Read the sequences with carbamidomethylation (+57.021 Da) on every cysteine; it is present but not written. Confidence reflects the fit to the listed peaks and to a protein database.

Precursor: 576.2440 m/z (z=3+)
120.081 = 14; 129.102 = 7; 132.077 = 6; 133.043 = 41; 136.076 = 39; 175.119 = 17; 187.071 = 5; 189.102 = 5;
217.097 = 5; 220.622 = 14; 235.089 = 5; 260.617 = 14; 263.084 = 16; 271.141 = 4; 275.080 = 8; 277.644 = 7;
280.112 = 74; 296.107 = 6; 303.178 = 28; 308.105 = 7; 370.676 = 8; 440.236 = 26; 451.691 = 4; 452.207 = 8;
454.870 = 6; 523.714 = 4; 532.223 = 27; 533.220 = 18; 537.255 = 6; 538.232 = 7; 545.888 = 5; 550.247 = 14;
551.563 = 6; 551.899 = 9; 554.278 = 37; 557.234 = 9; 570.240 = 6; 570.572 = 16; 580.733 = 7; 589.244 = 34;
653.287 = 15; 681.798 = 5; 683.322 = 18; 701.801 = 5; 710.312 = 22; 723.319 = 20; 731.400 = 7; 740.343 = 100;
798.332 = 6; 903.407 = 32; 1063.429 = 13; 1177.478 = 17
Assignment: CFK[GG]NCYGENHQR (very strong)
Formula: C70H103N25O23S2 | Calculated mass: 1725.7100 Da | Mass error: +0.1 ppm | Backbone bonds with an ion: 10 of 11
Marked peaks:
m/z 120.08: Imm-F
m/z 133.04: a1+
m/z 136.08: Imm-Y
m/z 175.12: y1+
m/z 187.07: internal GE
m/z 220.62: y3++
m/z 275.08: internal NC
m/z 277.64: y4++
m/z 280.11: a2+
m/z 303.18: y2+
m/z 308.11: b2+
m/z 370.68: y6++
m/z 440.24: y3+
m/z 452.21: y7++
m/z 523.71: y8-NH3++
m/z 532.22: y8++
m/z 533.22: b3-NH3+
m/z 537.26: y4-NH3+
m/z 550.25: b3+
m/z 554.28: y4+
m/z 570.24: precursor-H2O+++
m/z 570.57: precursor-NH3+++
m/z 580.73: y9-NH3++
m/z 589.24: y9++
m/z 683.32: y5+
m/z 701.80: y10-NH3++
m/z 710.31: y10++
m/z 723.32: y6-NH3+
m/z 740.34: y6+
m/z 903.41: y7+
m/z 1063.43: y8+
m/z 1177.48: y9+

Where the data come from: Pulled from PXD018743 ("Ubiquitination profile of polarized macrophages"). Sample species: Mus musculus. Recorded for this sample: material: macrophages; treatment: vehicle (PBS); extract: K-ε-GG ubiquitin remnant peptide enrichment. The sample was digested using trypsin. The instrument in this experiment was Q Exactive; ions were fragmented by HCD.